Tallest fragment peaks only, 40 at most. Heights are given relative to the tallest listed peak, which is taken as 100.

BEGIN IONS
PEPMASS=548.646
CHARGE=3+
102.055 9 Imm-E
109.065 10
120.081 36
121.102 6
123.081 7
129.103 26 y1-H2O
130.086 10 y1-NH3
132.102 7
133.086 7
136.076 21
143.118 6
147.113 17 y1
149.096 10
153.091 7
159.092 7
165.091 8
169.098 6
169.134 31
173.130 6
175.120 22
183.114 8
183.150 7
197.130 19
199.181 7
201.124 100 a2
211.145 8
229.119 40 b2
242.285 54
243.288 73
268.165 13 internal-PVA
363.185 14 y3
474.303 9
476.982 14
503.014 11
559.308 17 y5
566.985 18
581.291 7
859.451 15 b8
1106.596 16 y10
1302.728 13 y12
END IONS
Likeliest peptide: DLLPVAVEILPVSEK with a sodium ion in place of a proton (+21.982 Da) (unlocalised) (very likely, 90%)
Source protein: Helicase SRCAP (SRCAP, Q6ZRS2) | Protein positions: 2584-2598

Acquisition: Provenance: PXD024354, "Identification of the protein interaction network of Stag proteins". The sample was obtained from Homo sapiens. Sample conditions: strain: HCT116 RAD21-mAID-mClover OsTIR1; material: chromatin-bound protein immunoprecipitate. Enzyme: trypsin. Spectrometer: Q Exactive. Processing: isotope clusters collapsed and converted to charge 1; other peaks left as measured.